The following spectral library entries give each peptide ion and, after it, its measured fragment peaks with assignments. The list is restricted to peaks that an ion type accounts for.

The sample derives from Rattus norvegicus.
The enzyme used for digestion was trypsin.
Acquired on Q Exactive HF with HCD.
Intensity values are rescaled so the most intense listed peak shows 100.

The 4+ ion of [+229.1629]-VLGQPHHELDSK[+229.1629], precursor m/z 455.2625
101.071,26 = imm Q
102.056,19 = imm E
110.072,65 = imm H
207.125,6 = int PH-CO
230.171,49 = tag ion
235.119,26 = int PH
267.108,15 = int HE
275.125,7 = int HH
301.244,10 = a1
329.239,43 = b1
372.178,9 = int PHH
376.276,100 = y1
431.263,13 = b6++
442.323,31 = b2
452.582,7 = b10+++
463.309,93 = y2
479.264,15 = y6++
491.277,7 = b7-NH3++
495.221,7 = int HELD
499.346,58 = b3
499.791,22 = b7++
501.221,10 = int PHHE
547.795,10 = y7++
555.805,12 = b8-NH3++
560.326,12 = y3-H2O
564.312,45 = b8++
578.336,63 = y3
596.322,11 = y8++
627.406,31 = b4
678.369,7 = b10++
691.421,15 = y4
729.331,7 = int PHHELD
820.466,10 = y5
861.522,18 = b6
957.531,11 = y6
Certainty: 99%

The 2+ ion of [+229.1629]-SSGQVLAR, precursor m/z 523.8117
101.072,6 = imm Q
112.088,14 = imm R-NH3
158.093,21 = y1-NH3
175.119,100 = y1
229.131,17 = y2-NH3
230.170,84 = tag ion
246.158,13 = y2
317.204,9 = b1
342.212,9 = y3-NH3
514.805,15 = p-H2O++
589.315,48 = b4
643.391,8 = y6
688.384,57 = b5
730.426,11 = y7
801.468,31 = b6
872.508,22 = b7
Certainty: 99%

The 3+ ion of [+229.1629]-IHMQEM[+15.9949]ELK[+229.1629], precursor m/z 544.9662
101.072,22 = imm Q
102.055,9 = imm E
104.053,27 = imm M
110.072,48 = imm H
230.171,66 = tag ion
240.662,11 = b2++
315.259,8 = a1
343.255,25 = b1
370.211,38 = b4++
376.276,100 = y1
434.732,35 = b5++
480.315,73 = b2
489.360,61 = y2
508.247,14 = b6++
523.635,21 = p-CH4SO+++
539.294,9 = p-NH3+++
572.768,11 = b7++
600.391,9 = y3-H2O
611.355,32 = b3
618.403,35 = y3
701.444,23 = y4-CH4SO
739.409,20 = b4
765.440,10 = y4
830.482,18 = y5-CH4SO
868.457,7 = b5
Certainty: 99%

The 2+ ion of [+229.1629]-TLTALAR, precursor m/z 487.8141
112.087,14 = imm R-NH3
158.093,27 = y1-NH3
175.119,94 = y1
229.130,15 = y2-NH3
230.171,100 = tag ion
331.212,18 = b1
430.286,15 = y4
531.331,21 = y5
545.357,12 = b3
616.389,48 = b4
644.420,30 = y6
729.472,34 = b5
800.512,15 = b6
Certainty: 98%